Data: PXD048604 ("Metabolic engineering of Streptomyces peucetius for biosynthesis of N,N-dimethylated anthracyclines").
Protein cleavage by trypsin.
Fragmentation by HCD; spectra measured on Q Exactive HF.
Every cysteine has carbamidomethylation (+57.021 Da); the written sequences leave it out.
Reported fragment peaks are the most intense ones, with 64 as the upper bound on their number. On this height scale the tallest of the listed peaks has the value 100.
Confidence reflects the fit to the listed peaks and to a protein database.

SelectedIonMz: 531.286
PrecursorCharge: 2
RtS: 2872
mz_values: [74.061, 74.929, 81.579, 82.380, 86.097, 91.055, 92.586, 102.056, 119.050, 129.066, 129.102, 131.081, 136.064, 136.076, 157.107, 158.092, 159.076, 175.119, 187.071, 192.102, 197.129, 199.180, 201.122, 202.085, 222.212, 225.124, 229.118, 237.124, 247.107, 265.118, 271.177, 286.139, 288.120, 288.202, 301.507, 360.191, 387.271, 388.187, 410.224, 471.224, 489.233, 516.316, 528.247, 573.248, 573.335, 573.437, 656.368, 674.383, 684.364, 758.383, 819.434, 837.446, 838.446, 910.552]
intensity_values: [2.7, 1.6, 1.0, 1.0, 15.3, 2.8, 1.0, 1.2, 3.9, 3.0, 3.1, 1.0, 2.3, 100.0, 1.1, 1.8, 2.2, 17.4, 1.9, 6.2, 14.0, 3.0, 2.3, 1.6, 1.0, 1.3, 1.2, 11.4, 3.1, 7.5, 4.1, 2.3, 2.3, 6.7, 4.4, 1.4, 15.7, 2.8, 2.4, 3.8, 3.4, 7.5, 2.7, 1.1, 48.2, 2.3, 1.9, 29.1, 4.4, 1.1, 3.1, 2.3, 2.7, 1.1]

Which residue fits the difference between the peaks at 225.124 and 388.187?
The match is tyrosine (Y): gap 163.063, residue mass 163.063.

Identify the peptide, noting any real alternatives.
[-17.0265]-QIYTGEVLR
ID confidence: 0.99
Next best: none found

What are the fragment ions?
imm Y 136.076, y5 573.335, y6 674.383, y1 175.119, y3 387.271, imm L/I 86.097, a2 197.129, int(YT-CO) 237.124, int(YT) 265.118, y4 516.316, y2 288.202, y2-NH3 271.177, b4-H2O 471.224, b4 489.233, int(YT-H2O) 247.107, y7-H2O 819.434, b3 388.187, b5-H2O 528.247, imm T 74.061, y7-H2O^2 410.224, int(TGE) 288.120, y7 837.446, int(EV-CO) 201.122, int(GEV) 286.139, int(TG) 159.076, y6-H2O 656.368, int(GE) 187.071, y1-NH3 158.092, a3 360.191, b2 225.124, int(EV) 229.118, imm E 102.056, y1-H2O 157.107, int(TG-CO) 131.081

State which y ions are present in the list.
y1, y2, y3, y4, y5, y6 and y7.

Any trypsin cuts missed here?
It has none.